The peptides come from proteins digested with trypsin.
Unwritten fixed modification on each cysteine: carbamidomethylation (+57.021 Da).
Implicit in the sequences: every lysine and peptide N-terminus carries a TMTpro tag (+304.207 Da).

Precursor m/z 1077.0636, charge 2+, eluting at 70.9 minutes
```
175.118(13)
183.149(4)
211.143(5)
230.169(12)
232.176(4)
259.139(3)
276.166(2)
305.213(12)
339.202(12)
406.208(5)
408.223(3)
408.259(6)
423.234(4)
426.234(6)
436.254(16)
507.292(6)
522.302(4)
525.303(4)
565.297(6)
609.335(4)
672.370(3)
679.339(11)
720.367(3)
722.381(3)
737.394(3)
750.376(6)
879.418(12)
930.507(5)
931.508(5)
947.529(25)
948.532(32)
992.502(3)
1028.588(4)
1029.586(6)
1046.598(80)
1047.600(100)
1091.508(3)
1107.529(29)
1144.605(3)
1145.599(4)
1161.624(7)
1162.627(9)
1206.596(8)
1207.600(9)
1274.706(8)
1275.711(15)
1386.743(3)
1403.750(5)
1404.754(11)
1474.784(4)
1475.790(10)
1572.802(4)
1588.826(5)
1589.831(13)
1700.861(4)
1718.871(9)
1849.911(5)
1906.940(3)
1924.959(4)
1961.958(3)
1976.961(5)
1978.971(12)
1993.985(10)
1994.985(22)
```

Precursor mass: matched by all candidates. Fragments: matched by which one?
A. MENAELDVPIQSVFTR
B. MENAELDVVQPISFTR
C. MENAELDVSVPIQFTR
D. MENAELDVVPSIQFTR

Answer: A
Ion types: b and y; matched: 21 for A, 18 for B, 18 for C and 18 for D.

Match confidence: secure
Fragment matches: y1 at 175.118 | int PI-CO at 183.149 | int PI at 211.143 | y2-NH3 at 259.139 | y2 at 276.166 | whole tag at 305.213 | int PIQ at 339.202 | y3-NH3 at 406.208 | a1 at 408.259 | y3 at 423.234 | int PIQS at 426.234 | b1 at 436.254 | y4 at 522.302 | int PIQSV at 525.303 | b2 at 565.297 | y5 at 609.335 | int PIQSVF at 672.370 | b3 at 679.339 | y6-NH3 at 720.367 | a4 at 722.381 | y6 at 737.394 | b4 at 750.376 | b5 at 879.418 | y8-NH3 at 930.507 | y8-NH3 isotope at 931.508 | y8 at 947.529 | b6 at 992.502 | y9-H2O at 1028.588 | y9 at 1046.598 | y9 isotope at 1047.600 | b7 at 1107.529 | y10-NH3 at 1144.605 | y10-NH3 isotope at 1145.599 | y10 at 1161.624 | y10 isotope at 1162.627 | b8 at 1206.596 | b8 isotope at 1207.600 | y11 at 1274.706 | y12 at 1403.750 | y13 at 1474.784 | y14 at 1588.826